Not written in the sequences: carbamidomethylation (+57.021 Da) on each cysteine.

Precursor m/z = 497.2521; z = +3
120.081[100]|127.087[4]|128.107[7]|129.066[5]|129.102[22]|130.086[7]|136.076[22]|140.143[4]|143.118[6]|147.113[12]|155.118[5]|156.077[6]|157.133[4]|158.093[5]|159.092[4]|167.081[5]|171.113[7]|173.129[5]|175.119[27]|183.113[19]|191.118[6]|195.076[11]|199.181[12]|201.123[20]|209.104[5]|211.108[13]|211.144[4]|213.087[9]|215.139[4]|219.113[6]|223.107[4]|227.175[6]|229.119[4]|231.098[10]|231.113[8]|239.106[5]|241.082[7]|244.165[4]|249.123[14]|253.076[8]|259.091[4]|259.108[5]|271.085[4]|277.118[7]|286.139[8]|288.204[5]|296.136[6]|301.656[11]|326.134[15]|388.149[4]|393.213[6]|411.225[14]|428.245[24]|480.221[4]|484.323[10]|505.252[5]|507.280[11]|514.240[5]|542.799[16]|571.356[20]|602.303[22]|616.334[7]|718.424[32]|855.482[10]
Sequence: EEFASAHFSPVLR
Match confidence: 0.99
Chemical formula: C68H100N18O20; Calculated monoisotopic mass: 1488.7361 Da; Error: -1.1 ppm; Explained intensity: 52%; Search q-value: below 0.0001; Source protein: Telomere length regulation protein TEL2 homolog (TELO2, Q9Y4R8); Location: 52-64; Taxon: Homo sapiens; Neutral mass: 1488.734 Da
Fragment annotation:
immonium F 120.081
y1-NH3 158.093
y1 175.119
int FA-CO 191.118
int AH 209.104
int FA 219.113
a2 231.098
b2-H2O 241.082
int EF-CO 249.123
b2 259.091
int EF-H2O 259.108
int EF 277.118
y2 288.204
int SAH 296.136
b3-H2O 388.149
y11^3+ 411.225
y7^2+ 428.245
y4 484.323
y9^2+ 507.280
y10^2+ 542.799
y5 571.356
y11^2+ 616.334
y6 718.424
y7 855.482

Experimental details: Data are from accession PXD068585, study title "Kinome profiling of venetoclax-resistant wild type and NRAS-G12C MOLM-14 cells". Sample: Homo sapiens. Conditions of this sample: strain: MOLM-14; material: cells; genotype: NRAS G12C; extract: multiplexed kinase inhibitor bead enrichment. Cleavage enzyme: trypsin. Measured on Q Exactive HF (HCD).